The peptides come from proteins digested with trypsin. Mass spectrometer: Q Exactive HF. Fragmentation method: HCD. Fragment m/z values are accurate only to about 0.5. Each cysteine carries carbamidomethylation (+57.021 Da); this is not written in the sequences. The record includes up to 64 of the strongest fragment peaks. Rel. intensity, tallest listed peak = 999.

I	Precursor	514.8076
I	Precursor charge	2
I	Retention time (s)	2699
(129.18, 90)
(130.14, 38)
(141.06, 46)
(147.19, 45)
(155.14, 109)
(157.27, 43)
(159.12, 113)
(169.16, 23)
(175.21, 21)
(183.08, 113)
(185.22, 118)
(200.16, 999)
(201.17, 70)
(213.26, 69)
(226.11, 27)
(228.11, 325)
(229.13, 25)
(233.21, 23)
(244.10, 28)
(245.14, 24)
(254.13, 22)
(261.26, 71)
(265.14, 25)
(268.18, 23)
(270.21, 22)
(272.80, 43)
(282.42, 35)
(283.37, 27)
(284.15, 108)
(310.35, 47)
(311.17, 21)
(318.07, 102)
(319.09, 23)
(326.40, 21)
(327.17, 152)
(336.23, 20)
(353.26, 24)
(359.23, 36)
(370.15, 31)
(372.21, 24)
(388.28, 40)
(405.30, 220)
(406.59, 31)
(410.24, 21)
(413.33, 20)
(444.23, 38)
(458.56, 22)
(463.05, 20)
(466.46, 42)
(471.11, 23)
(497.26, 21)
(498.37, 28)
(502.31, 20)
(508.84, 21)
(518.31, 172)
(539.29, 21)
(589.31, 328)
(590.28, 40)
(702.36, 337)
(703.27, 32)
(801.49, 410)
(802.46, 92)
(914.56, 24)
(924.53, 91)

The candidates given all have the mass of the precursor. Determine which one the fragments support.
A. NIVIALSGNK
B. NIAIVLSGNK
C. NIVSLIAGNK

It's A: NIVIALSGNK. Number of matched b and y ions: 11 for A, 8 for B and 9 for C.

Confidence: secure, 99%
Peak identities: 129.18 is y1-H2O, 147.19 is y1, 200.16 is a2, 228.11 is b2, 244.10 is y2-NH3, 261.26 is y2, 318.07 is y3, 327.17 is b3, 405.30 is y4, 518.31 is y5, 589.31 is y6, 590.28 is y6 iso1, 702.36 is y7, 703.27 is y7 iso1, 801.49 is y8, 802.46 is y8 iso1, 914.56 is y9